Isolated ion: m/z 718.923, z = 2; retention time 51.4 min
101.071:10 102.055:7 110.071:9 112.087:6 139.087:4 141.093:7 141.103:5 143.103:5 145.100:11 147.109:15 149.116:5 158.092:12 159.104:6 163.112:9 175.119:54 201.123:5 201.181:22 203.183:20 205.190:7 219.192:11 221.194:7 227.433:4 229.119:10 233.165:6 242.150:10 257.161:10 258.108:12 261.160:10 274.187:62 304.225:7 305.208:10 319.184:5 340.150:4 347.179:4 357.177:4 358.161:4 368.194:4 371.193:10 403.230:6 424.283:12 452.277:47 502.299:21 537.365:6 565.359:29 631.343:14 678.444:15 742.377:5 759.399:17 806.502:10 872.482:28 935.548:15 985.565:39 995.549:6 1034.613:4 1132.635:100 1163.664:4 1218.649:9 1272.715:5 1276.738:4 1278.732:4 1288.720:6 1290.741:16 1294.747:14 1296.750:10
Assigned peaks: 175.119 = y1 +R, 274.187 = y2 +V, 403.230 = y3 +E, 502.299 = y4 +V, 631.343 = y5 +E, 759.399 = y6 +Q, 872.482 = y7 +L, 985.565 = y8 +L, 452.277 = b1 +(+304.21)-F, 565.359 = b2 +L, 678.444 = b3 +L, 806.502 = b4 +Q, 935.548 = b5 +E, 1034.613 = b6 +V, 1163.664 = b7 +E, 158.092 = y1-NH3, 257.161 = y2-NH3, 742.377 = y6-NH3, 371.193 = y6-H2O++, 424.283 = a1, 537.365 = a2, 201.123 = internal EV-CO, 229.119 = internal EV, 242.150 = internal LQ, 258.108 = internal QE, 340.150 = internal EVE-H2O, 357.177 = internal QEV, 358.161 = internal EVE, 101.071 = imm(Q), 102.055 = imm(E), 112.087 = imm(R-NH3)
Ranked matches:
1. (+304.21)-FLLQEVEVR | secure
PTMs: an iTRAQ 8-plex tag on the N-terminus
Calculated monoisotopic mass: 1435.8342 Da
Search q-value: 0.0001
Measured neutral mass: 1435.831 Da
Residues whose order the peaks leave open: none

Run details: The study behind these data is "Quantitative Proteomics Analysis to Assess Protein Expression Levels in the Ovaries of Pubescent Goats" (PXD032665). Sample source (organism): Capra hircus. Sample details: strain: Anhui white goat; material: ovary; itraq mix: prepubertal and pubertal ovaries. The enzyme used for digestion was trypsin. The peptides were measured on Q Exactive HF.